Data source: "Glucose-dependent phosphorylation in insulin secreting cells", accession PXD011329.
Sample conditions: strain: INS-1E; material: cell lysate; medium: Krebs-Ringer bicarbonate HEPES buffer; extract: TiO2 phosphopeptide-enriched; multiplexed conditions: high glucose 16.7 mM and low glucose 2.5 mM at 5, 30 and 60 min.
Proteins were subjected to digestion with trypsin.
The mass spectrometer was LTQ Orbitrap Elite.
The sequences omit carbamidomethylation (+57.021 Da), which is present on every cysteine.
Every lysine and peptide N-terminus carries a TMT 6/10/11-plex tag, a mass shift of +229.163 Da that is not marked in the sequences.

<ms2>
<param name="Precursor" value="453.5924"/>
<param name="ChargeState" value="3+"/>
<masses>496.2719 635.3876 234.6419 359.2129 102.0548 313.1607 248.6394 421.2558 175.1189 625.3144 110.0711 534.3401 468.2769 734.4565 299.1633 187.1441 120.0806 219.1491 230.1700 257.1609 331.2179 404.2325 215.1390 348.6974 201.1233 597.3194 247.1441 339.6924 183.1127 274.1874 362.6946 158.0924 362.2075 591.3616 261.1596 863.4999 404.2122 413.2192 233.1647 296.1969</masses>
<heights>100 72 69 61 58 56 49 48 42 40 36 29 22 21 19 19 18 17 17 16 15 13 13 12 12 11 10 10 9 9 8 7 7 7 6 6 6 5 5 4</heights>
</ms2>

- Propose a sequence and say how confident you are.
  EHEVTIFVR
Confidence: 99%

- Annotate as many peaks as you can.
  - 102.0548: Imm-E
- 110.0711: Imm-H
- 120.0806: Imm-F
- 158.0924: y1-NH3
- 175.1189: y1
- 183.1127: int(VT-H2O)
- 187.1441: int(TI-CO)
- 201.1233: int(VT)
- 215.1390: int(TI)
- 219.1491: int(FV-CO)
- 230.1700: whole tag
- 233.1647: int(IF-CO)
- 247.1441: int(FV)
- 248.6394: b2^2
- 257.1609: y2-NH3
- 261.1596: int(IF)
- 274.1874: y2
- 313.1607: b3^2
- 331.2179: a1
- 359.2129: b1
- 362.2075: int(TIF)
- 362.6946: b4^2
- 404.2122: b5-H2O^2
- 404.2325: y3-NH3
- 413.2192: b5^2
- 421.2558: y3
- 468.2769: a2
- 496.2719: b2
- 534.3401: y4
- 597.3194: a3
- 625.3144: b3
- 635.3876: y5
- 734.4565: y6
- 863.4999: y7

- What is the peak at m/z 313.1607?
  Identity of m/z 313.1607: b3^2 - the first 3 residues (EHE), charge 2+.